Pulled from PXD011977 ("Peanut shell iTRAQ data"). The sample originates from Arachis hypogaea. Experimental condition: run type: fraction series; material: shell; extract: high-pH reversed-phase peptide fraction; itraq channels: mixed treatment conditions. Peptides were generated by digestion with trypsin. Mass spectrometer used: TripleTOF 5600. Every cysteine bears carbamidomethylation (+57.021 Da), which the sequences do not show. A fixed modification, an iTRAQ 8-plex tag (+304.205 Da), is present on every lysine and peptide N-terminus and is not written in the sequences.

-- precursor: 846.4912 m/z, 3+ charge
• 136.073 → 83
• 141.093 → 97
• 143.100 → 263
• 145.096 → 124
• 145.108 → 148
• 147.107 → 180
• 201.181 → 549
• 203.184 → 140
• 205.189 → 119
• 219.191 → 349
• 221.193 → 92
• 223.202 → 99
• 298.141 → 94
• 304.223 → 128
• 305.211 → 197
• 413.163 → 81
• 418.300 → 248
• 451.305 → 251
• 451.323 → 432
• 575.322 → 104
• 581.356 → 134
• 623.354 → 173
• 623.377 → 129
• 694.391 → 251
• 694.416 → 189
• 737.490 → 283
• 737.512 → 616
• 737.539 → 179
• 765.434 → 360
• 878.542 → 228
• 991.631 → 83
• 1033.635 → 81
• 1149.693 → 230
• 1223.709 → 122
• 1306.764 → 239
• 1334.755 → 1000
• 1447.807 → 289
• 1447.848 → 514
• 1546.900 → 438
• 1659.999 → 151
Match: KPAEDGQLVILAAGDK
How sure: secure
Modified residues: only the fixed ones; Chemical formula: C92[13C]21H193N28[15N]3O33; Theoretical neutral mass: 2536.4993 Da; Error: -18.7 ppm; Bond coverage: 10 of 15; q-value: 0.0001; Source protein: Glyoxylate/succinic semialdehyde reductase (Ahy_A02g009788, A0A445EID0); Protein positions: 125-140; Order taken from the database: P2-D5, G6-Q7, G14-D15
Fragment assignments: 451.323 -> y1, 623.377 -> y3, 694.416 -> y4, 765.434 -> y5, 878.542 -> y6, 991.631 -> y7, 737.512 -> b1, 1149.693 -> b5, 1334.755 -> b7, 1447.848 -> b8, 1546.900 -> b9, 1659.999 -> b10, 1306.764 -> a7, 298.141 -> int. PAE